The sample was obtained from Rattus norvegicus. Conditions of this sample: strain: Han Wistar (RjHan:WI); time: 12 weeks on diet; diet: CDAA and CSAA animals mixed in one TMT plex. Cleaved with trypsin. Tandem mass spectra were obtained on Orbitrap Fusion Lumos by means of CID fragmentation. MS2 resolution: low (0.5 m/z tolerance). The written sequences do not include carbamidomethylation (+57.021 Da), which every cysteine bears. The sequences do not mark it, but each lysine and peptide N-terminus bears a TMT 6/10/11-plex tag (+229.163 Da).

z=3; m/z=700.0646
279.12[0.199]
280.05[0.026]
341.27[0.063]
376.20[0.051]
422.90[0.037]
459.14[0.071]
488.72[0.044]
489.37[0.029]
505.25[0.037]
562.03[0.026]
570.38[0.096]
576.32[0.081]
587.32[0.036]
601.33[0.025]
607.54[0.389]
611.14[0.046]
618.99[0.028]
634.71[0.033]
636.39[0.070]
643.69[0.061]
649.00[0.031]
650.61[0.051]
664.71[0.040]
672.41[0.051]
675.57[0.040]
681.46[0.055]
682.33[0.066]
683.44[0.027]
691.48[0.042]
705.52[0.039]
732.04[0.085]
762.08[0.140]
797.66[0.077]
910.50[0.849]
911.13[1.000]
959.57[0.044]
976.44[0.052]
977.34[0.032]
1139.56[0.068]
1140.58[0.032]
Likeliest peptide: FLEEEVYPLLKPY, probability 0.99
Chemical formula: C97[13C]8H158N16[15N]2O26
Theoretical neutral mass: 2097.1804 Da
Explained intensity: 38%
Protein match: Adenylosuccinate lyase (Adsl, A6HSY1)
Protein positions: 460-472
Protein's organism: Rattus norvegicus
Precursor neutral mass: 2097.172 Da
Cleavage: one end was not made by the enzyme
Labelled peaks:
y2: 279.12
b6(2+): 488.72
b7(2+): 570.38
b3-H2O: 601.33
b8(2+): 618.99
y3: 636.39
b10(2+): 732.04
b11(2+): 910.50
y6: 959.57
b6: 976.44
b6 isotope: 977.34
b7: 1139.56
b7 isotope: 1140.58